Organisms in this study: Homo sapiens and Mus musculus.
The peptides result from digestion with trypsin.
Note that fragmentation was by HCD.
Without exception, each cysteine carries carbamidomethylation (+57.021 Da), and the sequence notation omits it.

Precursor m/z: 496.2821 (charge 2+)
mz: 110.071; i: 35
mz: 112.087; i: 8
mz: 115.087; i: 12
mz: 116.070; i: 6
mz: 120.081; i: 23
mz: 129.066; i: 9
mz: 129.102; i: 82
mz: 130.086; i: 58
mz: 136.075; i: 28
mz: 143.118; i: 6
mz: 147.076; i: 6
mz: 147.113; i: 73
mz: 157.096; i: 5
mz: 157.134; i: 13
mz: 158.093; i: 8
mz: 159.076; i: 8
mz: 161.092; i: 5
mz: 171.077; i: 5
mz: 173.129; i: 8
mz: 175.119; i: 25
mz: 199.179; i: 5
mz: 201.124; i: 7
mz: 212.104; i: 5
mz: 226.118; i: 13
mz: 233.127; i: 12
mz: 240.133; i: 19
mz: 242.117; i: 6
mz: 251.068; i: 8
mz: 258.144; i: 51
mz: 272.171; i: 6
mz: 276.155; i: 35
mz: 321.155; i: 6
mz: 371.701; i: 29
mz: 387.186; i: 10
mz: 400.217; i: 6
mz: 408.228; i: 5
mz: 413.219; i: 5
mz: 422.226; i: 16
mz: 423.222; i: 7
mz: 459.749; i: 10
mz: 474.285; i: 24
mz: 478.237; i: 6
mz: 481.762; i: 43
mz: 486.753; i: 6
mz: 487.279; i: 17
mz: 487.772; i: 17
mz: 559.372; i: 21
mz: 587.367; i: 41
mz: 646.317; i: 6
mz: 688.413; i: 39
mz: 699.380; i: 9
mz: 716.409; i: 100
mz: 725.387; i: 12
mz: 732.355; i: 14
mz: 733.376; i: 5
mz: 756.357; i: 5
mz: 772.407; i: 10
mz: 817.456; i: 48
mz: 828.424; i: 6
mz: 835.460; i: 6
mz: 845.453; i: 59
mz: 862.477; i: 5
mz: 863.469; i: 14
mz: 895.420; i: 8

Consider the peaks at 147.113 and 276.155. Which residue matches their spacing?
Taking the difference yields 129.042, in agreement with glutamate (E), residue mass 129.043.

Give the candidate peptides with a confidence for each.
RLGFLEEK
Confidence: very strong, 99%

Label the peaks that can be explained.
716.409 [b6], 129.102 [y1-H2O], 147.113 [y1], 845.453 [b7], 130.086 [y1-NH3], 258.144 [y2-H2O], 817.456 [a7], 587.367 [b5], 688.413 [a6], 276.155 [y2], 474.285 [b4], 120.081 [immonium F], 559.372 [a5], 487.772 [precursor-NH3++], 487.279 [precursor-H2O++], 387.186 [y3-H2O], 699.380 [b6-NH3], 112.087 [immonium R-NH3], 835.460 [y7], 828.424 [b7-NH3]

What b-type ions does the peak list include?
b4, b5, b6 and b7.

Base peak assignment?
For m/z 716.409, the assignment is b6: the first 6 residues (RLGFLE), charge 1+.